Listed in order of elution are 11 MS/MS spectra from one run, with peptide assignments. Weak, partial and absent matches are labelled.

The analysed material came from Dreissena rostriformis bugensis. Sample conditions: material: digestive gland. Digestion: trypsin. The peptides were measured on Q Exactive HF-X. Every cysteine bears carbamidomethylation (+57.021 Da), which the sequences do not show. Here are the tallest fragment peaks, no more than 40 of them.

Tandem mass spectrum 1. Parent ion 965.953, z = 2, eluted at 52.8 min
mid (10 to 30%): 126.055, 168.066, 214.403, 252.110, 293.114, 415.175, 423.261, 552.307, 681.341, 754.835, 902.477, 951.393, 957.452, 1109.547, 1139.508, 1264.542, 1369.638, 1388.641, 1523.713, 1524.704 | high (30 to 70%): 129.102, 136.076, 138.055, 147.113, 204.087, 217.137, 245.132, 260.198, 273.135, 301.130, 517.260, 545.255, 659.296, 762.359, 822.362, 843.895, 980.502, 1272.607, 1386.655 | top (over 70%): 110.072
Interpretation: no reliable match

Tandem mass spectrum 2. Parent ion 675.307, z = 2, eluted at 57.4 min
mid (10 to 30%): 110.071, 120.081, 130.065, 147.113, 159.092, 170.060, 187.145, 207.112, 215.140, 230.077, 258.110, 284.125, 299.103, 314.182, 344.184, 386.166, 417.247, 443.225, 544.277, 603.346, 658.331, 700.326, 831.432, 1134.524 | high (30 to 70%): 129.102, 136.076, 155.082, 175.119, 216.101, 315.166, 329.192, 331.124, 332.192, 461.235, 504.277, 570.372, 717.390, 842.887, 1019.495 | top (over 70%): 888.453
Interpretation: TNN[Deamidated]MGNNVSLER (98%)
Marked peaks:
- y(1), 175.119
- y(3), 417.247
- y(4), 504.277
- y(5), 603.346
- y(6), 717.390
- y(7), 831.432
- y(8), 888.453
- y(9), 1019.495
- y(10), 1134.524
- b(3), 331.124

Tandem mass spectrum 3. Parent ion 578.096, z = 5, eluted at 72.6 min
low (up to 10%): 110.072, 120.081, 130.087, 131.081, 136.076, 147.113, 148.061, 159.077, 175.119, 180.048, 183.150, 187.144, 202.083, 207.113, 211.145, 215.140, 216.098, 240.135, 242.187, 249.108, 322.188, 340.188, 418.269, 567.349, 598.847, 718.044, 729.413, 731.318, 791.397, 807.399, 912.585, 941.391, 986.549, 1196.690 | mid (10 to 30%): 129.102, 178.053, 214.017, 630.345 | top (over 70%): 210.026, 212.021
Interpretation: not identified

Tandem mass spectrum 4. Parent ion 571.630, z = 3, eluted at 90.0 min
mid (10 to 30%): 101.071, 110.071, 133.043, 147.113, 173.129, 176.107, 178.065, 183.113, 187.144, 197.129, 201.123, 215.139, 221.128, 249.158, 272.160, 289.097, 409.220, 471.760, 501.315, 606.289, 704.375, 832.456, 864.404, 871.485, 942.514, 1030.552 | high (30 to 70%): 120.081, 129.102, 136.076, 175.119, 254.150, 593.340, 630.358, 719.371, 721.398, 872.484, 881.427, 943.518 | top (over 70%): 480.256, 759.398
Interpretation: unidentified

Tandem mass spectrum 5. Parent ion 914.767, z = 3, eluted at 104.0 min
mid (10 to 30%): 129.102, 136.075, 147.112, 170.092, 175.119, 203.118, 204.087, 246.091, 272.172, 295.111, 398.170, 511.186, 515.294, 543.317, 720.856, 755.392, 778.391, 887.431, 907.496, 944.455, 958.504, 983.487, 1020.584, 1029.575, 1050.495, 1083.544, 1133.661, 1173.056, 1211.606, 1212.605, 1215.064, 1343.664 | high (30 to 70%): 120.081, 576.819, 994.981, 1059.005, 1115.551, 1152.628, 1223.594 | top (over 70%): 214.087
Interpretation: FM[Oxidation]TDLKTNSMFYTDANGREIITR selected as M+2 (90%)
Marked peaks:
- y(1), 175.119
- y(9), 1029.575
- y(9)²⁺, 515.294
- y(13)²⁺, 778.391
- y(15)²⁺, 887.431
- y(16)²⁺, 944.455
- y(17)²⁺, 994.981
- y(18)²⁺, 1059.005
- y(19)²⁺, 1115.551
- y(21)²⁺, 1223.594
- b(2), 295.111
- b(4), 511.186
- y(18)-NH3²⁺, 1050.495
- immonium F, 120.081
- immonium Y, 136.075

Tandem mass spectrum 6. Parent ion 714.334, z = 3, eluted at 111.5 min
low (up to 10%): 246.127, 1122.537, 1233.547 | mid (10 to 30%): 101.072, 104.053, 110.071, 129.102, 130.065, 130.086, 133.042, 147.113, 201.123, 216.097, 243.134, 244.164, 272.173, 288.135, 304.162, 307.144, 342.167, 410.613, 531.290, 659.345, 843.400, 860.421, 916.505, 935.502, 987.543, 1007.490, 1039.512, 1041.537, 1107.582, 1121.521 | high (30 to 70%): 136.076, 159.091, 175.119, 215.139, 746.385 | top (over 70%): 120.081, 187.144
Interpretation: TLEAAMCLENFNSQNIER selected as M+1 (99%)
Marked peaks:
- y(1), 175.119
- y(2), 304.162
- y(4), 531.290
- y(5), 659.345
- y(6), 746.385
- y(7), 860.421
- y(8), 1007.490
- y(9), 1121.521
- b(2), 215.139
- y(7)-NH3, 843.400
- y(10)-NH3, 1233.547
- a(2), 187.144
- internal SQ, 216.097
- internal LE, 243.134
- immonium Q, 101.072
- immonium M, 104.053
- immonium F, 120.081
- immonium C(cam), 133.042

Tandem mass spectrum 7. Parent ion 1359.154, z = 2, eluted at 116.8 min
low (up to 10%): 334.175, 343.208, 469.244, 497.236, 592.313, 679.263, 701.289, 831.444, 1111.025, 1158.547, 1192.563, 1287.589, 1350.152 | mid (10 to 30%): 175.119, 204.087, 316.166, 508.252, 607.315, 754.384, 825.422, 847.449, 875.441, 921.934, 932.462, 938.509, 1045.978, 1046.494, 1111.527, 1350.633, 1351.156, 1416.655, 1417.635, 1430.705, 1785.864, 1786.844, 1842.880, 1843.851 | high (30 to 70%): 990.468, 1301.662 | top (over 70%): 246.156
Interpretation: unidentified

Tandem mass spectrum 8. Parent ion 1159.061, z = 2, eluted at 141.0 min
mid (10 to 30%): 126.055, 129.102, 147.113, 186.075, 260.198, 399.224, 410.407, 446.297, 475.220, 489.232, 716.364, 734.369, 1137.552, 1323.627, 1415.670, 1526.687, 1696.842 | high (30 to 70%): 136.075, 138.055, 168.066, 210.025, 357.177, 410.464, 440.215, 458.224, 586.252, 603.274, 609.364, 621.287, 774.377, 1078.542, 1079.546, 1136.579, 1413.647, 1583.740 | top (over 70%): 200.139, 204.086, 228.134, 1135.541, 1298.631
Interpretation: NLETYLGIDYGP[Oxidation]NEEFSVLK (25%)
Marked peaks:
- y(1), 147.113
- y(2), 260.198
- y(4), 446.297
- y(9), 1078.542
- y(11), 1298.631
- y(12), 1413.647
- y(15), 1696.842
- b(2), 228.134
- b(3), 357.177
- b(4), 458.224
- b(5), 621.287
- b(6), 734.369
- y(1)-H2O, 129.102
- b(4)-H2O, 440.215
- b(5)-H2O, 603.274
- b(6)-H2O, 716.364
- a(2), 200.139
- internal LGID, 399.224
- immonium Y, 136.075
- y(9) iso1, 1079.546

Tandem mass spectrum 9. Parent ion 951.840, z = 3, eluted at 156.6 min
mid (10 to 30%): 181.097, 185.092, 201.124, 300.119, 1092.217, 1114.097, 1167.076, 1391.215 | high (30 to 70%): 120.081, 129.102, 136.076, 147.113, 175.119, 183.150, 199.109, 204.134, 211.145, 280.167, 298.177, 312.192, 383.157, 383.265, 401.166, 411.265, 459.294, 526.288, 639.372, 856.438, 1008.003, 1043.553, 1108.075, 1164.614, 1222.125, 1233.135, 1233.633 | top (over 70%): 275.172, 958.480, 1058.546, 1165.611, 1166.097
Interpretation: IPTVLDVTVGFPTDRPEPSLMD[Methyl]AIAGK (30%); IPTVLDVTVGFPTD[Methyl]RPEPSLMDAIAGK (30%); IPTVLDVTVGFPTDRPE[Methyl]PSLMDAIAGK (15%); IPTVLDVTVGFPTDR[Methyl]PEPSLMDAIAGK (10%)
Marked peaks (top candidate):
- y(1), 147.113
- y(2), 204.134
- y(3), 275.172
- y(5), 459.294
- y(16)²⁺, 856.438
- y(18)²⁺, 958.480
- y(20)²⁺, 1058.546
- y(21)²⁺, 1108.075
- y(23)²⁺, 1222.125
- b(2), 211.145
- b(3), 312.192
- b(4), 411.265
- b(6), 639.372
- b(23)²⁺, 1233.633
- y(1)-H2O, 129.102
- a(2), 183.150
- a(4), 383.265
- internal PT-H2O, 181.097
- internal PS, 185.092
- internal PT, 199.109
- internal TV, 201.124
- internal PTV-H2O, 280.167
- internal PTV, 298.177
- internal PTVLD, 526.288
- immonium F, 120.081

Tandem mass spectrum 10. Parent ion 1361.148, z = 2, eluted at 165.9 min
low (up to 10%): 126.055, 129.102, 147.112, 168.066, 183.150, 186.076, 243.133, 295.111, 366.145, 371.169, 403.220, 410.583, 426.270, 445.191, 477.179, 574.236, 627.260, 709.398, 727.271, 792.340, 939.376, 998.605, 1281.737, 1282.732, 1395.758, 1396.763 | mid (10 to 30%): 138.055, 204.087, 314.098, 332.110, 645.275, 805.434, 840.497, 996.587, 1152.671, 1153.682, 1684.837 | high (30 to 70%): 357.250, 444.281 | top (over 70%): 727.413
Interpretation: DSELEAFMVCQN[Deamidated]EGIGVLPWSPLK selected as M+1 (65%); DSELEAFMVCQ[Deamidated]NEGIGVLPWSPLK selected as M+1 (20%); DSELEAFMVCQNEGIGVLPWSPLK selected as M+2 (5%)
Marked peaks (top candidate):
- y(1), 147.112
- y(3), 357.250
- y(4), 444.281
- y(6), 727.413
- y(7), 840.497
- y(9), 996.587
- b(3), 332.110
- b(4), 445.191
- b(5), 574.236
- b(6), 645.275
- b(7), 792.340
- y(1)-H2O, 129.102
- y(4)-H2O, 426.270
- y(6)-H2O, 709.398
- b(3)-H2O, 314.098
- b(6)-H2O, 627.260
- internal EL, 243.133
- internal PWS, 371.169

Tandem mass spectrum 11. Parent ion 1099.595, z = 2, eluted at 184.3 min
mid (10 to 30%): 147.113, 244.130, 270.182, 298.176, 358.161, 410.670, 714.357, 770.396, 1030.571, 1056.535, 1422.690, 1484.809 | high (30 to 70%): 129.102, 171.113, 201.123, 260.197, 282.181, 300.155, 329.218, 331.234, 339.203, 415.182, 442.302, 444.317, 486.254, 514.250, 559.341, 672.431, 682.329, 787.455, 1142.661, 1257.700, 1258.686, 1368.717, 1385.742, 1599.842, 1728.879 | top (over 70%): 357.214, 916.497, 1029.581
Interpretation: no confident match